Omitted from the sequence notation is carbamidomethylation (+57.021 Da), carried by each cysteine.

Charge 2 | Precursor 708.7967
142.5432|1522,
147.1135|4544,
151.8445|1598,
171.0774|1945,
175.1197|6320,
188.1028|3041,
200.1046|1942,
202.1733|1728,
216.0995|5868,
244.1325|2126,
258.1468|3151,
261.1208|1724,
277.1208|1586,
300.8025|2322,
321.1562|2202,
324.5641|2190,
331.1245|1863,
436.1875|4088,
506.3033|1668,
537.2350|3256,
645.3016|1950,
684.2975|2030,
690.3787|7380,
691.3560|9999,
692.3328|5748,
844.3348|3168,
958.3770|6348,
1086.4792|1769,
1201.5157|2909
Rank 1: NTDKNCFTCEK, 99%
Error: -1.5 ppm
Share of listed intensity explained: 44%
Cleavages seen: 8 of 10
Taxon: Rattus norvegicus
Order taken from the database: N1-T2, C9-E10
Interpreted peaks:
ion	m/z
y1	147.11
a2	188.10
b2	216.10
y2-H2O	258.15
b3	331.12
y3	436.19
y4	537.24
y5	684.30
y6	844.33
y7	958.38
y8	1086.48
y9	1201.52

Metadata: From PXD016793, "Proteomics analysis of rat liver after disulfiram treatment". Taxonomy: Rattus norvegicus. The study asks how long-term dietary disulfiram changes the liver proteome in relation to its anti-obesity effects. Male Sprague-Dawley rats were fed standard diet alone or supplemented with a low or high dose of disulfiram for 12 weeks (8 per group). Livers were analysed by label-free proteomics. Experimental condition: strain: Sprague-Dawley; material: liver; treatment: disulfiram; dose: 100 mg/kg body weight; medium: standard diet; time: 12 weeks. Proteins were cut into peptides with trypsin. Data were collected with HCD fragmentation on Q Exactive.